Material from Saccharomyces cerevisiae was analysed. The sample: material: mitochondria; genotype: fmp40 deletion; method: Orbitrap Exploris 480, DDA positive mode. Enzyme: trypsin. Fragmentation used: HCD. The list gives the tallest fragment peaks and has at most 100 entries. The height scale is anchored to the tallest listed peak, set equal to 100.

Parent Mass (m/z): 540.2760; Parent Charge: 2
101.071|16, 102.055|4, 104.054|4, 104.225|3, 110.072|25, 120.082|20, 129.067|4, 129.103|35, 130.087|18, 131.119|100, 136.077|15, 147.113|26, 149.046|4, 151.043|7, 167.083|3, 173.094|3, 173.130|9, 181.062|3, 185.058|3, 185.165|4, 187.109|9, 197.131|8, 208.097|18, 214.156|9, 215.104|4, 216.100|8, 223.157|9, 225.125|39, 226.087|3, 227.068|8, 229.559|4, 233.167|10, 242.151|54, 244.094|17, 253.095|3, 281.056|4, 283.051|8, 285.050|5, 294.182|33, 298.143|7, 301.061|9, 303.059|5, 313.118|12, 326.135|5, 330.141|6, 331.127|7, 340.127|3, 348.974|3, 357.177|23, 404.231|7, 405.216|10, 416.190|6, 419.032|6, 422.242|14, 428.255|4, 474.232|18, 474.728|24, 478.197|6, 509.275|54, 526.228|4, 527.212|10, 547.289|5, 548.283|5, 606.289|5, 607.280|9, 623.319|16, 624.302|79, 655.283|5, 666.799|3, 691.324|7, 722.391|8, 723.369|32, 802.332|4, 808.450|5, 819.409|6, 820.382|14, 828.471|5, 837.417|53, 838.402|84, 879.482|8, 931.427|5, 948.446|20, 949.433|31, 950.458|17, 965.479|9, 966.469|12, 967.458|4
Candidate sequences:
  LQDVN(deam)SQFK - 98%
Monoisotopic mass: 1078.5295 Da; Share of listed intensity explained: 57%; Source protein: Mitochondrial 2-oxodicarboxylate carrier 1 (ODC1, Q03028); Organism: Saccharomyces cerevisiae; Observed mass: 1078.537 Da; Residues whose order the peaks leave open: L1-Q2
Identified fragments:
101.071 → Q immonium
120.082 → F immonium
129.103 → y1-H2O
130.087 → y1-NH3
147.113 → y1
187.109 → internal-DV-CO
214.156 → a2
215.104 → internal-DV
216.100 → internal-SQ
225.125 → b2-NH3
242.151 → b2
244.094 → internal-QD
294.182 → y2
313.118 → internal-N(deam)SQ-H2O
331.127 → internal-N(deam)SQ
357.177 → b3
404.231 → y3-H2O
405.216 → y3-NH3
422.242 → y3
474.728 → y8-H2O^2+
478.197 → internal-N(deam)SQF
509.275 → y4
606.289 → y5-H2O
607.280 → y5-NH3
624.302 → y5
723.369 → y6
820.382 → y7-H2O
838.402 → y7
948.446 → y8-H2O
949.433 → y8-NH3